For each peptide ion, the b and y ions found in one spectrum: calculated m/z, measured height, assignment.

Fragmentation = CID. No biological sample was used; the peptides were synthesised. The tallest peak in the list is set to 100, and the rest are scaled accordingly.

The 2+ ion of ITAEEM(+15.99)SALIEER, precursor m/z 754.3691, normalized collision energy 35
433.204   100 <y3>
546.288   71 <y4>
659.372   58 <y5>
1075.534   57 <b10>
647.303   44 <y11(2+)>
817.441   40 <y7>
1093.519   39 <y9>
964.477   38 <y8>
962.450   35 <b9>
730.409   23 <y6>
304.162   23 <y2>
697.827   20 <y12(2+)>
1293.599   20 <y11>
1222.562   18 <y10>
849.366   18 <b8>
547.263   16 <y9(2+)>
415.219   15 <b4>
1204.577   14 <b11>
691.297   11 <b6>
544.261   7 <b5>
1333.619   6 <b12>
611.785   4 <y10(2+)>
778.329   3 <b7>
286.176   2 <b3>
215.139   1 <b2>
1394.647   1 <y12>
482.742   1 <y8(2+)>
365.708   1 <y6(2+)>
409.224   1 <y7(2+)>

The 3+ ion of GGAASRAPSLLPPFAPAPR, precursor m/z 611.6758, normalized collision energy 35
426.740   100 <y8(2+)>
491.277   36 <b11(2+)>
981.548   34 <b11>
852.473   25 <y8>
539.804   10 <b12(2+)>
539.824   10 <y10(2+)>
755.379   6 <b9>
755.420   6 <y7>
697.383   5 <b15(2+)>
483.282   3 <y9(2+)>
434.735   2 <b10(2+)>
440.262   2 <y4>
868.464   2 <b10>
588.330   1 <b13(2+)>
829.954   1 <b18(2+)>
583.340   1 <y11(2+)>
378.193   1 <b9(2+)>
378.214   1 <y7(2+)>
631.866   1 <y12(2+)>
511.299   1 <y5>
661.864   1 <b14(2+)>
658.367   1 <y6>
571.295   1 <b7>
781.428   1 <b17(2+)>
668.347   1 <b8>
824.470   1 <y16(2+)>
965.557   1 <y9>
667.385   1 <y13(2+)>
500.258   1 <b6>
859.989   1 <y17(2+)>
745.436   1 <y14(2+)>
272.172   1 <y2>
888.499   1 <y18(2+)>
329.687   1 <y6(2+)>
257.124   1 <b4>
343.209   1 <y3>
344.156   1 <b5>
220.634   1 <y4(2+)>
286.151   1 <b7(2+)>
175.119   1 <y1>
1165.673   1 <y11>
1078.600   1 <b12>
1078.641   1 <y10>
256.153   1 <y5(2+)>
186.087   1 <b3>

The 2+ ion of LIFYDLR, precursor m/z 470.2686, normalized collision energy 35
713.362   100 <y5>
227.175   26 <b2>
566.293   11 <y4>
288.203   7 <y2>
357.184   5 <y5(2+)>
652.334   5 <b5>
374.244   5 <b3>
403.230   3 <y3>
826.446   1 <y6>
537.307   1 <b4>
413.727   1 <y6(2+)>
765.418   1 <b6>
175.119   1 <y1>

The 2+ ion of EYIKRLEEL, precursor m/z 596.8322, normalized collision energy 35
531.285   100 <b8(2+)>
532.311   63 <y8(2+)>
787.467   48 <y6>
659.372   39 <y5>
450.779   34 <y7(2+)>
900.551   30 <y7>
293.113   23 <b2>
932.520   22 <b7>
466.764   13 <b7(2+)>
394.237   11 <y6(2+)>
803.477   8 <b6>
690.393   7 <b5>
261.145   6 <y2>
406.197   6 <b3>
503.271   3 <y4>
534.292   3 <b4>
1061.563   3 <b8>
402.242   1 <b6(2+)>
390.187   1 <y3>
345.700   1 <b5(2+)>
330.190   1 <y5(2+)>
1063.615   1 <y8>
267.650   1 <b4(2+)>

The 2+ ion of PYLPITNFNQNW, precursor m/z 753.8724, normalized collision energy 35
584.344   100 <b5>
923.401   82 <y7>
1133.537   78 <y9>
374.207   67 <b3>
799.435   47 <b7>
685.392   44 <b6>
708.310   43 <y5>
822.353   28 <y6>
946.503   28 <b8>
1188.605   27 <b10>
561.242   22 <y4>
261.123   21 <b2>
1302.648   17 <b11>
319.140   13 <y2>
1060.546   10 <b9>
447.199   5 <y3>
471.260   4 <b4>
1246.621   1 <y10>
1036.485   1 <y8>

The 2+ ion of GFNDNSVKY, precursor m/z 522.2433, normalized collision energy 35
310.176   100 <y2>
839.389   87 <y7>
862.405   83 <b8>
734.310   52 <b7>
182.081   50 <y1>
725.346   28 <y6>
420.198   23 <y7(2+)>
205.097   21 <b2>
496.277   17 <y4>
610.320   14 <y5>
409.245   11 <y3>
431.706   10 <b8(2+)>
434.167   9 <b4>
635.242   6 <b6>
548.210   6 <b5>
319.140   5 <b3>
493.733   4 <y8(2+)>
363.177   1 <y6(2+)>

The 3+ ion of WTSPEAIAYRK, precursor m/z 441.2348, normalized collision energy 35
517.785   100 <y9(2+)>
568.309   58 <y10(2+)>
588.296   42 <b10(2+)>
474.269   24 <y8(2+)>
537.314   17 <y4>
288.134   15 <b2>
361.221   14 <y6(2+)>
466.277   10 <y3>
269.161   6 <y4(2+)>
325.703   6 <y5(2+)>
375.166   4 <b3>
425.743   3 <y7(2+)>
650.398   3 <y5>
672.299   2 <b6>
601.262   2 <b5>
147.113   2 <y1>
303.214   1 <y2>
721.436   1 <y6>
233.642   1 <y3(2+)>
785.383   1 <b7>
472.219   1 <b4>
850.478   1 <y7>
152.111   1 <y2(2+)>
856.420   1 <b8>

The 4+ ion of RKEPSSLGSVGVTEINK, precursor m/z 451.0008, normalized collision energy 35
599.333   100 <b12(2+)>
549.799   96 <b11(2+)>
604.330   88 <y5>
399.891   63 <b12(3+)>
302.669   59 <y5(2+)>
433.574   47 <b13(3+)>
471.754   44 <b9(2+)>
521.288   42 <b10(2+)>
503.282   33 <y4>
374.240   30 <y3>
366.868   30 <b11(3+)>
380.714   18 <y7(2+)>
352.203   15 <y6(2+)>
598.331   15 <b5>
514.282   14 <b15(3+)>
552.297   13 <b16(3+)>
343.185   11 <b6(2+)>
261.156   9 <y2>
649.857   9 <b13(2+)>
760.420   8 <y7>
714.378   8 <b14(2+)>
314.838   7 <b9(3+)>
703.398   7 <y6>
430.248   6 <y8(2+)>
229.126   6 <b6(3+)>
347.861   5 <b10(3+)>
558.817   4 <y11(2+)>
685.363   4 <b6>
147.113   3 <y1>
602.333   3 <y12(2+)>
414.246   3 <b3>
299.669   3 <b5(2+)>
252.145   2 <y4(2+)>
285.203   2 <b2>
502.275   2 <y10(2+)>
473.764   2 <y9(2+)>
511.299   2 <b4>
285.828   2 <b8(3+)>
770.920   2 <b15(2+)>
171.104   1 <b4(3+)>
143.105   1 <b2(2+)>
256.153   1 <b4(2+)>
200.115   1 <b5(3+)>
266.820   1 <b7(3+)>
694.375   1 <y14(2+)>
798.447   1 <b7>
131.081   1 <y2(2+)>
827.942   1 <b16(2+)>

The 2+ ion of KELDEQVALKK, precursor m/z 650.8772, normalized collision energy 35
586.830   100 <y10(2+)>
1026.547   98 <b9>
815.499   67 <y7>
1043.609   58 <y9>
1172.652   48 <y10>
1154.642   44 <b10>
486.256   44 <b4>
913.463   34 <b8>
930.525   33 <y8>
842.425   21 <b7>
577.824   20 <b10(2+)>
459.329   19 <y4>
275.208   14 <y2>
686.456   14 <y6>
558.397   11 <y5>
615.298   11 <b5>
522.308   10 <y9(2+)>
388.292   9 <y3>
258.145   9 <b2>
371.229   8 <b3>
743.357   5 <b6>
408.253   2 <y7(2+)>
513.777   2 <b9(2+)>
457.235   1 <b8(2+)>
465.766   1 <y8(2+)>
372.182   1 <b6(2+)>
308.153   1 <b5(2+)>